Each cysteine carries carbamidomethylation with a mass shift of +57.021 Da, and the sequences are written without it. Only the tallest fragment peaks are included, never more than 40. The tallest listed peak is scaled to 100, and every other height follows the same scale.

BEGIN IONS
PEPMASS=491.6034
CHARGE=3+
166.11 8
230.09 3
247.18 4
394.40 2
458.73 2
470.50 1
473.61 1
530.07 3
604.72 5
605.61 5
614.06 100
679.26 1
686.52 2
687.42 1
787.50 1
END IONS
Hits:
1) VM[Oxidation]PAGTLTGVHFVK 90%
Chemical formula: C67H109N17O18S
Calculated monoisotopic mass: 1471.7857 Da
Precursor mass error: +1.8 ppm
Explained intensity: 78%
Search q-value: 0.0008
Protein: Carbohydrate-binding module family 13 protein (M408DRAFT_26567, A0A0C2WEV1)
Protein positions: 233-246
Species: Serendipita vermifera
Precursor neutral mass: 1471.788 Da
Order not fixed by the main ion series: P3-A4, G5-K14
What each peak is: 530.07 (y10^2+), 614.06 (y12^2+), 458.73 (y13^3+), 247.18 (b2)

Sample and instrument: In terms of species, the sample is from Serendipita vermifera MAFF 305830. Experimental condition: method: 2D LC-MS/MS, LTQ Orbitrap. Proteins were cut into peptides with trypsin. Low-resolution MS/MS; allow 0.5 m/z on fragment masses.